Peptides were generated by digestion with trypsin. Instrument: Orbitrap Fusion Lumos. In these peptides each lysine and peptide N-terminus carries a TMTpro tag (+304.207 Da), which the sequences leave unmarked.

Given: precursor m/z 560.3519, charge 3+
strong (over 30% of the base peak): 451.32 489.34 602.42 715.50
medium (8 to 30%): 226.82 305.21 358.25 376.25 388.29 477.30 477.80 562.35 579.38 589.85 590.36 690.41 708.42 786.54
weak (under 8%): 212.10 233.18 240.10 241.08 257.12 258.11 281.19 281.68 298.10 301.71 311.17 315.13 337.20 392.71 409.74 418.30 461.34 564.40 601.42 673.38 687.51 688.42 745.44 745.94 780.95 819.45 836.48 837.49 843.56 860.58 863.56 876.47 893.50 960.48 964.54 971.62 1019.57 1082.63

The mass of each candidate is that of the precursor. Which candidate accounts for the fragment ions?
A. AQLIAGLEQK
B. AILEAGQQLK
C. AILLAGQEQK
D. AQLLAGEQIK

Choice C, AILLAGQEQK.

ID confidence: 0.99
Peak identities:
- 602.42: b3
- 451.32: y1
- 489.34: b2
- 715.50: b4
- 579.38: y2
- 376.25: b1
- 562.35: y2-NH3
- 708.42: y3
- 786.54: b5
- 305.21: whole tag
- 690.41: y3-H2O
- 843.56: b6
- 240.10: internal-QE-H2O
- 409.74: y4-H2O²⁺
- 893.50: y5
- 257.12: internal-AGQ
- 687.51: a4
- 461.34: a2
- 281.68: y2-NH3²⁺
- 315.13: internal-GQE
- 258.11: internal-QE
- 819.45: y4-NH3
- 876.47: y5-NH3
- 836.48: y4
- 971.62: b7
- 964.54: y6